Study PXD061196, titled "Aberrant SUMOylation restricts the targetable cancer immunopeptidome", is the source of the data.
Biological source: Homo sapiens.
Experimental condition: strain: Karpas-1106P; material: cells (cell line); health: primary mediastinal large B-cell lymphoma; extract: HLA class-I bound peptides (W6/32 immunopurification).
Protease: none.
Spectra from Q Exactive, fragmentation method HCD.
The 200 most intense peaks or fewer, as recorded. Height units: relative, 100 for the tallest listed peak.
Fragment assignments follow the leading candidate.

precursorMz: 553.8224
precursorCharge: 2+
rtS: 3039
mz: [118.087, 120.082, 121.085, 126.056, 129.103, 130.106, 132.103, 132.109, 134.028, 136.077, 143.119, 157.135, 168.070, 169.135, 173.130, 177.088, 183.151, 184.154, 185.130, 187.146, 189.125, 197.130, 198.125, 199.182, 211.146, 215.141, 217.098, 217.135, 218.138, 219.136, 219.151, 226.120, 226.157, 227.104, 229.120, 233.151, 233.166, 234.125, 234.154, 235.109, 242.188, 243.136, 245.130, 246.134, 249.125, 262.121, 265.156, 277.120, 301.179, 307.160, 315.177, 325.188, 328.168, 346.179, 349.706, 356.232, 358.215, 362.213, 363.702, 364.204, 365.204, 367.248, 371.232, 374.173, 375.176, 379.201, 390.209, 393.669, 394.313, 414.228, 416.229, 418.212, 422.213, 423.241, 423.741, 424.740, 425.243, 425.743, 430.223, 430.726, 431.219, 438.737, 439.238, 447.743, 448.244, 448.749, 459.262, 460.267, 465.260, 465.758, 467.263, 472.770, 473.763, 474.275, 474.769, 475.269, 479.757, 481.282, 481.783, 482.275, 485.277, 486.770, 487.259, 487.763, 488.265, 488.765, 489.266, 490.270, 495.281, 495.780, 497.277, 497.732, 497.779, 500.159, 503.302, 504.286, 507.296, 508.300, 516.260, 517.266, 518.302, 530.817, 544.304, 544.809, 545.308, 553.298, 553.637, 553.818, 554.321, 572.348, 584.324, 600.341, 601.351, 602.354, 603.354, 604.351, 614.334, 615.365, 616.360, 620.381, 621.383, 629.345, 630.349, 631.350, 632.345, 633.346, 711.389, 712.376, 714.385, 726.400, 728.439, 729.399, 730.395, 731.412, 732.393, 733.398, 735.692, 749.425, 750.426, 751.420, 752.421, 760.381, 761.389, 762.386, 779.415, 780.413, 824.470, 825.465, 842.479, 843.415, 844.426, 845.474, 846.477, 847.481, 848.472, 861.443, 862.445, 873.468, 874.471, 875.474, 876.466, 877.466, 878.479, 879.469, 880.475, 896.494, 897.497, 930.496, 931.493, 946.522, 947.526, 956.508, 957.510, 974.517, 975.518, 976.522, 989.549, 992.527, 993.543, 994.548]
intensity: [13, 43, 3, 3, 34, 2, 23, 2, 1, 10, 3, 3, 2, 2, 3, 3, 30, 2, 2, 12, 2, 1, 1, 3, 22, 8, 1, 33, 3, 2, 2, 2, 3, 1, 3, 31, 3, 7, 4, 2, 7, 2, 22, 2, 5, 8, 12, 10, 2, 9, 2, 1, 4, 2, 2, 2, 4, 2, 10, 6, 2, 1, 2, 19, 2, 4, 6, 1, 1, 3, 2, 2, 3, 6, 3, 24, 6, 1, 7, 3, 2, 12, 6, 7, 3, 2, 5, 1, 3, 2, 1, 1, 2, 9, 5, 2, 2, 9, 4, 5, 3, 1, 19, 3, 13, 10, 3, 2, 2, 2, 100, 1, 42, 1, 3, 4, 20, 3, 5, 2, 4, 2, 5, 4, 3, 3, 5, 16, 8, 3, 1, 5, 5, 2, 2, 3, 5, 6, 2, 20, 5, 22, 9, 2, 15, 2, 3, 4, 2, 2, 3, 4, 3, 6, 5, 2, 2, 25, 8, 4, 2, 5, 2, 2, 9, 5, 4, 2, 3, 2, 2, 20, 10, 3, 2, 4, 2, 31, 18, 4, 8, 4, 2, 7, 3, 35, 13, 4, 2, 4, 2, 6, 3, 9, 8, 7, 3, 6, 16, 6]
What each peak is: 118.087: y1, 265.156: y2, 379.201: y3, 507.296: y4, 620.381: y5, 749.425: y6, 896.494: y7, 993.543: y8, 497.277: y8++, 211.146: b2, 358.215: b3, 487.259: b4, 600.341: b5, 728.439: b6, 842.479: b7, 989.549: b8, 495.281: b8++, 731.412: y6-H2O, 732.393: y6-NH3, 879.469: y7-NH3, 824.470: b7-H2O, 486.770: b8-NH3++, 183.151: a2, 459.262: a4, 572.348: a5, 553.818: parent++, 215.141: int. EI-CO, 217.135: int. PF-CO, 234.125: int. NF-CO, 242.188: int. IK, 243.136: int. EI, 245.130: int. PF, 249.125: int. FE-CO, 262.121: int. NF, 277.120: int. FE, 356.232: int. IKN, 371.232: int. EIK, 374.173: int. PFE, 485.277: int. EIKN, 503.302: int. IKNF, 518.302: int. FEIK, 729.399: int. PFEIKN, 120.082: imm F, 121.085: imm F 13C, 184.154: a2 13C, 218.138: int. PF-CO 13C, 246.134: int. PF 13C, 375.176: int. PFE 13C, 460.267: a4 13C, 488.265: b4 13C, 489.266: b4 13C2, 495.780: b8++ 13C, 497.779: y8++ 13C, 508.300: y4 13C, 554.321: parent++ 13C, 621.383: y5 13C, 733.398: y6-NH3 13C, 750.426: y6 13C, 880.475: y7-NH3 13C, 897.497: y7 13C, 994.548: y8 13C
ID: LPFEIKNFV, probability 0.90
Modified residues: none; Theoretical neutral mass: 1105.6172 Da; Matched intensity: 50%; Bond coverage: 8 of 8; From protein: Aspartate--tRNA ligase, mitochondrial (DARS2, Q6PI48); Protein's organism: Homo sapiens; Residues whose order the peaks leave open: none